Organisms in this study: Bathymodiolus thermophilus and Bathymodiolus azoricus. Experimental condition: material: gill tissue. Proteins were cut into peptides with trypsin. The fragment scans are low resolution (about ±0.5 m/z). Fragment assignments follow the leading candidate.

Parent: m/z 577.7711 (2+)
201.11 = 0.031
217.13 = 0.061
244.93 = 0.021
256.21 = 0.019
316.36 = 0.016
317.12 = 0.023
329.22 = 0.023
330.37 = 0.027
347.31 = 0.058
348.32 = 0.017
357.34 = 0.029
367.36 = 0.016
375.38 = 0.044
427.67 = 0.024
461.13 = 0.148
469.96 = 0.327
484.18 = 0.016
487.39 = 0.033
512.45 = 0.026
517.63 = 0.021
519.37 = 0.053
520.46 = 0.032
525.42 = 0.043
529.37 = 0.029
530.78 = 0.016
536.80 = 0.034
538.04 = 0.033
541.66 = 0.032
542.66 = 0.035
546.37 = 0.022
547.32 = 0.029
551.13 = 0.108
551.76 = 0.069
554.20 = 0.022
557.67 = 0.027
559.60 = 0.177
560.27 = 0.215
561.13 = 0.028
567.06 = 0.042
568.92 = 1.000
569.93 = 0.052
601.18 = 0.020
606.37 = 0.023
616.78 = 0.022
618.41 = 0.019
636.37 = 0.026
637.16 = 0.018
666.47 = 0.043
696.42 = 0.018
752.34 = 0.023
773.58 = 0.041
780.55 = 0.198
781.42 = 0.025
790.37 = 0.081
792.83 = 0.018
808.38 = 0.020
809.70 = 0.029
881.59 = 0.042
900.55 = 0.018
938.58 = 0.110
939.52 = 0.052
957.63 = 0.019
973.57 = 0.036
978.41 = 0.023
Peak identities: 519.37 (y5); 666.47 (y6 +M(ox)); 780.55 (y7 +N); 881.59 (y8 +T); 938.58 (y9 +G); 469.96 (y9 2+); 217.13 (b2 +DT); 375.38 (b4 +GT); 636.37 (b6 +NM(ox)); 808.38 (b8 +TA); 329.22 (y3-H2O); 330.37 (y3-NH3); 461.13 (y9-H2O 2+); 256.21 (b3-H2O); 357.34 (b4-H2O); 790.37 (b8-H2O); 568.92 (precursor-H2O 2+); 781.42 (y7 isotope); 939.52 (y9 isotope)
Plausible peptides:
- DTGTNM(ox)TASLK (confidence 0.99)
Modifications: oxidation on M6 | Molecular formula: C45H79N13O20S | Theoretical neutral mass: 1153.5285 Da | Error: -0.7 ppm | Backbone bonds with an ion: 6 of 10 | Observed mass: 1153.528 Da | Order not fixed by the main ion series: D1-T2, T7-A8, S9-K11